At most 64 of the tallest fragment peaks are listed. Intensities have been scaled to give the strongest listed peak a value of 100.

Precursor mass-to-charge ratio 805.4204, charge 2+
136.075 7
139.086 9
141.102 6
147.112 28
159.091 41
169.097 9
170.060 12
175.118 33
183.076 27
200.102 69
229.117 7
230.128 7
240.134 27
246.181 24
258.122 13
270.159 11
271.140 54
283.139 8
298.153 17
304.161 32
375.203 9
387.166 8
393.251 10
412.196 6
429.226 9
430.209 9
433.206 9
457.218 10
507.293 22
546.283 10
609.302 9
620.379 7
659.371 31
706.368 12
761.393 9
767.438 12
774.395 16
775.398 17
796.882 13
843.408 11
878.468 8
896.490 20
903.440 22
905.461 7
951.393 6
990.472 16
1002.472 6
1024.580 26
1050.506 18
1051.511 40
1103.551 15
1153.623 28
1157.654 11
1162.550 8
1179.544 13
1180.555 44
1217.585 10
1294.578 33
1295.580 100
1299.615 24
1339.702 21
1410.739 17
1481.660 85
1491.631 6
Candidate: AQAWEKEFINFVK
Chance of being right: 0.99
Close rivals: none found
Modified residues: none; Monoisotopic mass: 1608.8300 Da; Intensity explained: 41%; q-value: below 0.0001; Species: Homo sapiens; Precursor neutral mass: 1608.826 Da
Marked peaks:
  147.112 y1
  159.091 W immonium
  183.076 b2-NH3
  200.102 b2
  246.181 y2
  271.140 b3
  375.203 internal-FIN
  387.166 internal-AWE
  393.251 y3
  429.226 a4
  457.218 b4
  507.293 y4
  609.302 b10++
  620.379 y5
  761.393 y12-NH3++
  767.438 y6
  843.408 b7
  878.468 y7-H2O
  896.490 y7
  990.472 b8
  1024.580 y8
  1103.551 b9
  1153.623 y9
  1217.585 b10
  1339.702 y10
  1410.739 y11
Another precursor seems to contribute: KWDEFEDILEER (2+, m/z 804.88): y1 175.118, y2 304.161, b3 430.209, y3 433.206, y5 659.371, y6 774.395, y7 903.440, y8 1050.506, y9 1179.544, y10 1294.578

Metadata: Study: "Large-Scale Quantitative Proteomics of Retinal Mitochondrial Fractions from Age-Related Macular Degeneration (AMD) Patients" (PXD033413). The sample material stems from Homo sapiens. Sample details: material: retinal pigment epithelium, organelle-enriched fraction; clinical group: early AMD (Minnesota Grading System stage 2). Enzymatic digestion was performed using trypsin. The mass spectrometer used for acquisition was Orbitrap Fusion Lumos.